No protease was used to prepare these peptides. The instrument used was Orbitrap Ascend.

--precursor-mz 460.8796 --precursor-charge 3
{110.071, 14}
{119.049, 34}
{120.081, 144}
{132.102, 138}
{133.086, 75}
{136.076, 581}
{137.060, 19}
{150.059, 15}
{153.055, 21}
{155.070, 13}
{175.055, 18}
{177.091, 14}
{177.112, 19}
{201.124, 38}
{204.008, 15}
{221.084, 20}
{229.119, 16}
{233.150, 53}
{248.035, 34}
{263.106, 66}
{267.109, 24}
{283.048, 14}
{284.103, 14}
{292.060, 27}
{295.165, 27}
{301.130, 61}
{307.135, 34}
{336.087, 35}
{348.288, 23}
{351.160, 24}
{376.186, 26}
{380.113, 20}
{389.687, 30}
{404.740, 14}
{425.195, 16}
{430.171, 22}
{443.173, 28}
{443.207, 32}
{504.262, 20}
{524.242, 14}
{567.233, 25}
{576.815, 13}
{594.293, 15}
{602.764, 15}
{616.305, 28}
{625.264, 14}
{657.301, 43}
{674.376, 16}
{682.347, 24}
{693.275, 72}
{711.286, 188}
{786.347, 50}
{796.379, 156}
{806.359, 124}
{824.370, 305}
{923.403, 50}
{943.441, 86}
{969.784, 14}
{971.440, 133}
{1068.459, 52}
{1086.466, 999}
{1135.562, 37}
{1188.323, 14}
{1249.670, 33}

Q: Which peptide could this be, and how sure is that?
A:
1) YHEHGSLFDYL | 99%

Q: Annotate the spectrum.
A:
1086.466 b9
136.076 Imm-Y
824.370 b7
711.286 b6
796.379 a7
120.081 Imm-F
132.102 y1
971.440 b8
806.359 b7-H2O
943.441 a8
693.275 b6-H2O
301.130 b2
1068.459 b9-H2O
201.124 int SL
295.165 y2
376.186 int LFD
567.233 b4
267.109 int HE
430.171 b3
110.071 Imm-H
625.264 b10++

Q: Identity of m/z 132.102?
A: m/z 132.102 is y1: the last residue (L), charge 1+.

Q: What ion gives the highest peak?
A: Ion: b9. m/z: 1086.466. Corresponds to the first 9 residues (YHEHGSLFD), charge 1+.

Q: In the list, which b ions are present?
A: b2, b3, b4, b6, b7, b8, b9 and b10.